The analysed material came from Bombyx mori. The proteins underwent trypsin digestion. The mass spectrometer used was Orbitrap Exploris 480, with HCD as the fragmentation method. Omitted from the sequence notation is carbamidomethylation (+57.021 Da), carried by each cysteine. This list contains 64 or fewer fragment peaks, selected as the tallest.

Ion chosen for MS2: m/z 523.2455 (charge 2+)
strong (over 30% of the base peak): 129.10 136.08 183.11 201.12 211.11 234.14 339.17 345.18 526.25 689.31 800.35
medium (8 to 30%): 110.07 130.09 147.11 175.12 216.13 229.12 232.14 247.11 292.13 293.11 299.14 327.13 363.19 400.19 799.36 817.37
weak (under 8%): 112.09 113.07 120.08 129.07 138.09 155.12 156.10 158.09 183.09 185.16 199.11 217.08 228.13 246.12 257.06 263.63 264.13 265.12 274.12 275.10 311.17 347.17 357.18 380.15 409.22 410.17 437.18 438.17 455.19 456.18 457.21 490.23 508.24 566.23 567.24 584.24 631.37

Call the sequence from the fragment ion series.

The precursor at m/z 523.2455, charge 2+, has a neutral mass of 1044.476 Da.

y series (read from the C-terminus; start 19.018, water plus a proton):
y1 147.11: +128.09 = K
y2 234.14: +87.03 = S
y3 363.19: +129.05 = E
y4 526.25: +163.06 = Y
y5 689.31: +163.06 = Y
y6 817.37: +128.06 = Q
Beyond the last y ion, up to the whole peptide (MH+): 228.11 = a gap that fits D + L/I, or E + V (order open)

b series, N-terminal residue first, counted from a proton (1.007):
b2 229.12: +228.11 = a gap that fits D + L/I, or E + V, or M + P (order open)
b3 357.18: +128.06 = Q

Together the steps give {228.11}QYYESK, with each open stretch written as its mass.

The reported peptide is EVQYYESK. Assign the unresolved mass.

228.11 = EV (calculated 228.111)
Total: 1044.476 Da calculated, 1044.476 Da from the precursor.

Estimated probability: 0.99
Labelled peaks: [(201.12, "a2"), (234.14, "y2"), (136.08, "imm(Y)"), (526.25, "y4"), (689.31, "y5"), (129.10, "y1-H2O"), (800.35, "y6-NH3"), (339.17, "b3-H2O"), (345.18, "y3-H2O"), (211.11, "b2-H2O"), (147.11, "y1"), (363.19, "y3"), (817.37, "y6"), (216.13, "y2-H2O"), (400.19, "y6-H2O++"), (130.09, "y1-NH3"), (293.11, "int. YE"), (799.36, "y6-H2O"), (229.12, "b2"), (292.13, "int. QY"), (264.13, "int. QY-CO"), (228.13, "int. VQ"), (438.17, "int. YYE-H2O"), (456.18, "int. YYE"), (508.24, "y4-H2O"), (455.19, "int. QYY"), (265.12, "int. YE-CO"), (357.18, "b3"), (584.24, "int. QYYE"), (380.15, "int. YES"), (275.10, "int. YE-H2O"), (263.63, "y4++"), (217.08, "int. ES")]